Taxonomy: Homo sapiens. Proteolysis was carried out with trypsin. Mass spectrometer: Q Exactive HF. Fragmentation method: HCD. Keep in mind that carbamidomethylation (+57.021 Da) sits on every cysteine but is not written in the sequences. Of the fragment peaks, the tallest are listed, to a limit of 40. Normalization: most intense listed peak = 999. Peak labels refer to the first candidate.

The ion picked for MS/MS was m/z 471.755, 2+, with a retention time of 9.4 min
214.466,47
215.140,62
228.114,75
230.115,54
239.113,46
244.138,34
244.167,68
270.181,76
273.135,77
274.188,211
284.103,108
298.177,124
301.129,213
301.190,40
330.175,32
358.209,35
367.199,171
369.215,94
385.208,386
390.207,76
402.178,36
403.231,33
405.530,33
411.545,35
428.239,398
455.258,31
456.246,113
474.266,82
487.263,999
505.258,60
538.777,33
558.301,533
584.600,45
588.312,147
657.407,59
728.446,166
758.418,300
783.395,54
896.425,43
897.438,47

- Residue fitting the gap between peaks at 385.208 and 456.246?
  Peak-to-peak difference 71.038; matches alanine (A), residue mass 71.037.

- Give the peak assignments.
  244.138 -> y5 2+; 270.181 -> internal PK[+72.0211]-CO; 298.177 -> internal PK[+72.0211]; 367.199 -> b3-H2O; 369.215 -> internal PK[+72.0211]A; 385.208 -> b3; 390.207 -> y4; 428.239 -> y8 2+; 456.246 -> b4; 487.263 -> y5; 558.301 -> y6; 758.418 -> y7

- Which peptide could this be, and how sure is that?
  SPK[+72.0211]APGTGR (0.90)

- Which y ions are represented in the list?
  y4, y5, y6, y7 and y8.

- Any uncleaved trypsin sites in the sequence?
  Count: 0.

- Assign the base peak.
  Assignment for m/z 487.263: y5, i.e. the last 5 residues (PGTGR), charge 1+.

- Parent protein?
  Methyl-CpG-binding protein 2 (MECP2, P51608), residues 178 to 186.